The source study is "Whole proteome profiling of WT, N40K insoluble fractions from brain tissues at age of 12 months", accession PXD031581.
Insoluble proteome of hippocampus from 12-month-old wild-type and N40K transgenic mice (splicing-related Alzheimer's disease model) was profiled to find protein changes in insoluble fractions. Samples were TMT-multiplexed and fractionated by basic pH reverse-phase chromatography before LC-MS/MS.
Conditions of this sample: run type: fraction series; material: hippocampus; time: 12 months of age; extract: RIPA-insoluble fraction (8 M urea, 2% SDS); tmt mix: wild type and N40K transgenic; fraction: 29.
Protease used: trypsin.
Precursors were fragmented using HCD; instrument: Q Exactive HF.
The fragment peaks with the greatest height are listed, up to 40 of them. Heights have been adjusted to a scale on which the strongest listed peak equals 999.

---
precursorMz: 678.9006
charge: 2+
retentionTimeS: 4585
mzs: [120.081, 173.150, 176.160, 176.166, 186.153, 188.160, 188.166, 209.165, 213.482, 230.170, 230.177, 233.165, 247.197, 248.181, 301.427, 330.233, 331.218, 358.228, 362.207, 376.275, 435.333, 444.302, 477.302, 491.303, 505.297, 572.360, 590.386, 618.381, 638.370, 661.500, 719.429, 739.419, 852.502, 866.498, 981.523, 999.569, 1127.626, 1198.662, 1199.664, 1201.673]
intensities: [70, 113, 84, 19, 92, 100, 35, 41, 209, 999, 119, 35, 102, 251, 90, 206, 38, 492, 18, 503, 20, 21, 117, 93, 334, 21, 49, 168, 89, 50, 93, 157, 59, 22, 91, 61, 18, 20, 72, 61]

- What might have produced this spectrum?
  [TMT6plex]-QFLTFDK[TMT6plex] [99%]

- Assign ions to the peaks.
    120.081 imm F
  230.170 whole tag
  330.233 a1
  358.228 b1
  362.207 int FLT
  376.275 y1
  477.302 a2
  491.303 y2
  505.297 b2
  590.386 a3
  618.381 b3
  638.370 y3
  719.429 b4
  739.419 y4
  852.502 y5
  866.498 b5
  981.523 b6
  999.569 y6

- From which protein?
  EF-hand domain-containing protein 1 (Efhc1, Q9D9T8), residues 234 to 240.

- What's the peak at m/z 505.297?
  The ion observed at m/z 505.297 is b2. It represents the first 2 residues (QF), charge 1+.

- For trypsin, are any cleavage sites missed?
  None were missed.

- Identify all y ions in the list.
  y1, y2, y3, y4, y5 and y6.